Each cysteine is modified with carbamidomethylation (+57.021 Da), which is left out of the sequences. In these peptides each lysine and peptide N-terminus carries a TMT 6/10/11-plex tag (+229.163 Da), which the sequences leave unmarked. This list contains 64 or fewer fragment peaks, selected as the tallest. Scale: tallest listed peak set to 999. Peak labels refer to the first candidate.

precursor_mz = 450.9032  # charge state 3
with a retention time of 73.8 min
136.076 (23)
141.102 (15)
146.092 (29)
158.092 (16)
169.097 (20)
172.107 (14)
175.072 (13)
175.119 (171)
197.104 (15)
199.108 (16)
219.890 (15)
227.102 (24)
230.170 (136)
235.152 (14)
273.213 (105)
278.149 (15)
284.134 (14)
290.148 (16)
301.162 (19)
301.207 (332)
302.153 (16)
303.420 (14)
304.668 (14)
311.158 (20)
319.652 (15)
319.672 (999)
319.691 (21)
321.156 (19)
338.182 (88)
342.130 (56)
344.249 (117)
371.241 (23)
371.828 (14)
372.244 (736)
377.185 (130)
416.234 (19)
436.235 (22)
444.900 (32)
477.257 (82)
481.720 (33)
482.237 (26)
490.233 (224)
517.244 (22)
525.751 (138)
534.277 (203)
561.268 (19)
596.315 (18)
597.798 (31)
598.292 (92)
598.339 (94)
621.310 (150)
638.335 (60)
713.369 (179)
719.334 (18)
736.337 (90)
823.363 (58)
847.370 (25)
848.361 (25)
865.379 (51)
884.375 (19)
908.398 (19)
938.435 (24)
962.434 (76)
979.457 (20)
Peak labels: y(1)+ 175.119 | y(2)+ 338.182 | y(5)+ 638.335 | y(5)++ 319.672 | y(6)++ 377.185 | y(8)+ 979.457 | y(8)++ 490.233 | y(9)++ 525.751 | b(1)+ 301.207 | b(2)+ 372.244 | b(4)+ 598.339 | b(5)+ 713.369 | y(1)-NH3+ 158.092 | y(2)-NH3+ 321.156 | y(3)-NH3+ 477.257 | y(4)-NH3+ 534.277 | y(5)-NH3+ 621.310 | y(5)-NH3++ 311.158 | y(6)-NH3+ 736.337 | y(7)-NH3+ 865.379 | y(8)-NH3+ 962.434 | y(8)-NH3++ 481.720 | a(1)+ 273.213 | a(2)+ 344.249 | precursor-H2O+++ 444.900 | internal-AP-CO 141.102 | internal-AP 169.097 | internal-PE-CO 199.108 | internal-PE 227.102 | internal-SGR 301.162 | internal-PED 342.130 | imm Y 136.076 | intact tag 230.170
Sequences that fit:
  AAPEDSGRYR (almost certain)
Modified residues: only the fixed ones
Calculated mass: 1349.6891 Da
Precursor mass error: -1.0 ppm
Backbone bonds with an ion: 6 of 9
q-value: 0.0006
Species: Homo sapiens
Observed mass: 1349.688 Da
Residues the ladder does not order: P3-E4, S6-R8

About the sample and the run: Taxon: Homo sapiens. Recorded for this sample: material: lung tissue; clinical group: never-smoker lung adenocarcinoma without EGFR or ALK alteration; extract: tryptic peptides, high-pH reversed-phase fraction, global proteome; fraction: 14. The protein sample was treated with trypsin for digestion. Data were collected with HCD fragmentation on Q Exactive.